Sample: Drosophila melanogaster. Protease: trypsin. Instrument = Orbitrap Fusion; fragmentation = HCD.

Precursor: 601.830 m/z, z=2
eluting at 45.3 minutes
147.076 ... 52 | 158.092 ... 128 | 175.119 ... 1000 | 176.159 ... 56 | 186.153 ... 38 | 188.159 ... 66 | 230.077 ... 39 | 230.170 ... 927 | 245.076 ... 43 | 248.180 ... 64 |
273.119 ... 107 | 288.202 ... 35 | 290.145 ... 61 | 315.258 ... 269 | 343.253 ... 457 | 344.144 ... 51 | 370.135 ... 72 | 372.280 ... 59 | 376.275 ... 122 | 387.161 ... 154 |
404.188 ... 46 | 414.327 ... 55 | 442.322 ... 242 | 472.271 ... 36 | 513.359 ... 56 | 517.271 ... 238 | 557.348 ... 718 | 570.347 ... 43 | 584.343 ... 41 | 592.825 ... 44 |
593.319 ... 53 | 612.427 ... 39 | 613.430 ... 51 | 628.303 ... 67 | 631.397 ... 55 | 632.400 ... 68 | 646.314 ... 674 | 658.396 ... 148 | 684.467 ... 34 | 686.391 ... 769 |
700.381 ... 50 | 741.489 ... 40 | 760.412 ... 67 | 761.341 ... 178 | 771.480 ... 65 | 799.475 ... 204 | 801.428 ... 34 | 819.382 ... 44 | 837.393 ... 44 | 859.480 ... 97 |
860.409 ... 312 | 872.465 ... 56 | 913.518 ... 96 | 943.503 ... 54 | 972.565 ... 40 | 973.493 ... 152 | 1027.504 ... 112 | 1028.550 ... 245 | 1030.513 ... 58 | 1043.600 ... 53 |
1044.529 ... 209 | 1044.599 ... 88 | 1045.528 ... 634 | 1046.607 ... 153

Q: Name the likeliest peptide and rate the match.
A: [TMT6plex]-LVDEINDR 99%

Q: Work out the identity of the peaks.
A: y1 (175.119); y2 (290.145); y3 (404.188); y4 (517.271); y5 (646.314); y6 (761.341); y7 (860.409); b1 (343.253); b2 (442.322); b3 (557.348); b4 (686.391); b5 (799.475); b6 (913.518); b7 (1028.550); y1-NH3 (158.092); y2-NH3 (273.119); y3-NH3 (387.161); y5-H2O (628.303); a1 (315.258); a2 (414.327); a4 (658.396); a5 (771.480); precursor-H2O++ (592.825); precursor-NH3++ (593.319); int ND (230.077); int DE (245.076); int VDE (344.144); tag ion (230.170)

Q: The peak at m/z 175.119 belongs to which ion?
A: The ion at m/z 175.119 is y1, corresponding to the last residue (R), charge 1+.

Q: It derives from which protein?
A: Uncharacterized protein, isoform G (Dmel\CG12065, A0A6H2EDG9), residues 103 to 110.